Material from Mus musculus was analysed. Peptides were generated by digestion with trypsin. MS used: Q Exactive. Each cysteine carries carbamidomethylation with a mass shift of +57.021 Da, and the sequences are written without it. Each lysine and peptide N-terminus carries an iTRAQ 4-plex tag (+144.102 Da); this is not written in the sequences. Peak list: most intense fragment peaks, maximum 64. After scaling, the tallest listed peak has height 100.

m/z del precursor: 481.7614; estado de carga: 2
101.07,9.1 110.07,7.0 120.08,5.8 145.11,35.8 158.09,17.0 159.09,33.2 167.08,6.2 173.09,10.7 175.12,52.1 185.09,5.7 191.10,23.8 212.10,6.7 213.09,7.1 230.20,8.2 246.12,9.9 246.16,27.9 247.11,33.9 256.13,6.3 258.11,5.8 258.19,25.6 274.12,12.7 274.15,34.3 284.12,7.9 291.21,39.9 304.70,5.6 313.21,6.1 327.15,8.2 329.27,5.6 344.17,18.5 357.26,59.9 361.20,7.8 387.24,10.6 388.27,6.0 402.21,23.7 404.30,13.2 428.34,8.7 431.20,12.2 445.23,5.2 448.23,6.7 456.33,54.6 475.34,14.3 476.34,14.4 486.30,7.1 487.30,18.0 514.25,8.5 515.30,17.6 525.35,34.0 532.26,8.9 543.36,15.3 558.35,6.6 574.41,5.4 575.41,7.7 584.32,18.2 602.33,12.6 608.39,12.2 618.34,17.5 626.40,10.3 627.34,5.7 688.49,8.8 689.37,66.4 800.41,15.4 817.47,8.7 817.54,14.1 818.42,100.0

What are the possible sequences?
EAGLSWR, probability 99%

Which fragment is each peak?
175.12 [y1], 361.20 [y2], 448.23 [y3], 618.34 [y5], 689.37 [y6], 274.15 [b1], 402.21 [b3], 515.30 [b4], 602.33 [b5], 158.09 [y1-NH3], 344.17 [y2-NH3], 431.20 [y3-NH3], 584.32 [b5-H2O], 246.16 [a1], 487.30 [a4], 159.09 [imm W], 145.11 [whole tag]

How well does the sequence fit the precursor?
Referenced to the computed m/z of 481.7624, the error is -2.1 ppm.

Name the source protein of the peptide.
Eukaryotic translation initiation factor 4 gamma 1 (Eif4g1, Q6NZJ6), residues 1398 to 1404.

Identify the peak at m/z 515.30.
What appears at m/z 515.30 is b4, namely the first 4 residues (EAGL), charge 1+.